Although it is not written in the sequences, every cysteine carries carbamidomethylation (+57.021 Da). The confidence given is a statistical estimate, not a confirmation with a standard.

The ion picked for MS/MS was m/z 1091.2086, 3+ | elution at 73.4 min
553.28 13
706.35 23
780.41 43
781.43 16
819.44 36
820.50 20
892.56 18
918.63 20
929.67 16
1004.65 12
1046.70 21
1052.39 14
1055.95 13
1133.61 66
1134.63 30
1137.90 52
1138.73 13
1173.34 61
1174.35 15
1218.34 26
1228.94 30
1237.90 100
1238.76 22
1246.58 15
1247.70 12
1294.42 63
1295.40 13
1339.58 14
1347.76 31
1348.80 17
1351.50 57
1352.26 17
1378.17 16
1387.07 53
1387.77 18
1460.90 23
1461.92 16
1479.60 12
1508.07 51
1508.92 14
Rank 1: EQGGQANIEASGCSVHSVLTLSQVLECLER
Match confidence: high, 90%
Mods: only the fixed ones | Molecular formula: C134H223N41O50S2 | Calculated mass: 3270.5609 Da | Mass error: +13.2 ppm | Bond coverage: 17 of 29 | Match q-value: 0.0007 | Protein: Uridine 5'-monophosphate synthase (OPRT-OMPDC, Q5H7T3) | Measured neutral mass: 3270.604 Da
Marked peaks: 553.28 -> b6-H2O+, 706.35 -> y5+, 780.41 -> b8-H2O+ or y13++, 819.44 -> y6+, 820.50 -> y6+ isotope, 892.56 -> y15++, 918.63 -> y7+, 1004.65 -> b20-H2O++, 1046.70 -> y8+, 1133.61 -> y9+, 1134.63 -> y9+ isotope, 1137.90 -> y20++, 1173.34 -> y21++, 1218.34 -> b24-H2O++, 1237.90 -> y22++, 1246.58 -> y10+, 1247.70 -> y10+ isotope, 1294.42 -> y23++, 1347.76 -> y11+, 1348.80 -> y11+ isotope, 1351.50 -> y24++, 1387.07 -> y25++, 1460.90 -> y12+, 1461.92 -> y12+ isotope, 1479.60 -> y27++, 1508.07 -> y28++

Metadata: Sampled organism(s): Euglena gracilis. The sample: strain: Z1; medium: Hutner's medium; material: flagellar fraction. Proteins were cut into peptides with trypsin. Spectra from LTQ Orbitrap Velos, fragmentation method CID. Fragment tolerance: 0.5 m/z.